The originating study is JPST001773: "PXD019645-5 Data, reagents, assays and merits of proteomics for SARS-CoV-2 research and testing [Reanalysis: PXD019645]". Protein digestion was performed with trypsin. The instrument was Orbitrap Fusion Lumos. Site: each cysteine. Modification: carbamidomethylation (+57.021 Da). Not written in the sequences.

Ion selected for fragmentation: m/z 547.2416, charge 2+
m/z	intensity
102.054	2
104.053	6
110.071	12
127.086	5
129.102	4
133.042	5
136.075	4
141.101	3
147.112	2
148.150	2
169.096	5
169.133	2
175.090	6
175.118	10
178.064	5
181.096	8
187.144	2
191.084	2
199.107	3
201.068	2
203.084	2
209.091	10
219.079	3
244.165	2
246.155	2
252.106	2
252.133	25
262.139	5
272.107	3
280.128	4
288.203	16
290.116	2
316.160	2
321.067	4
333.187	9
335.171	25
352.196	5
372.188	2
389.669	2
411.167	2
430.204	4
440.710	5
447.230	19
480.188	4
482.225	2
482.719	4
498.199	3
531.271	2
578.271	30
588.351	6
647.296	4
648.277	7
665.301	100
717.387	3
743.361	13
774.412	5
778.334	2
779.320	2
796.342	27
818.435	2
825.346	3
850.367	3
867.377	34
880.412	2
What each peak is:
m/z 665.301: y6
m/z 867.377: y8
m/z 578.271: y5
m/z 796.342: y7
m/z 447.230: y4
m/z 175.118: y1
m/z 209.091: b2-H2O
m/z 333.187: y3
m/z 648.277: y6-NH3
m/z 104.053: imm M
m/z 175.090: internal AM-CO
m/z 169.096: internal PA
m/z 280.128: b3-H2O
m/z 647.296: y6-H2O
m/z 482.719: y9 2+
m/z 430.204: y4-NH3
m/z 141.101: internal PA-CO
m/z 199.107: a2
m/z 272.107: internal AMS-H2O
m/z 498.199: b5-H2O
m/z 219.079: internal MS
m/z 778.334: y7-H2O
m/z 191.084: internal MS-CO
m/z 203.084: internal AM
m/z 779.320: y7-NH3
m/z 411.167: b4-H2O
m/z 246.155: y2
m/z 201.068: internal MS-H2O
m/z 102.054: a1
m/z 389.669: y7-H2O 2+
m/z 290.116: internal AMS
m/z 316.160: y3-NH3
Potential peptides:
1. EPAMSMNSAR (very high)
Mods: none
Formula: C42H72N14O16S2
Precursor mass error: -0.5 ppm
Share of listed intensity explained: 63%
Cleavages seen: 9 of 9
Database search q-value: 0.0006
Measured neutral mass: 1092.469 Da
Order not shown by the fragments: none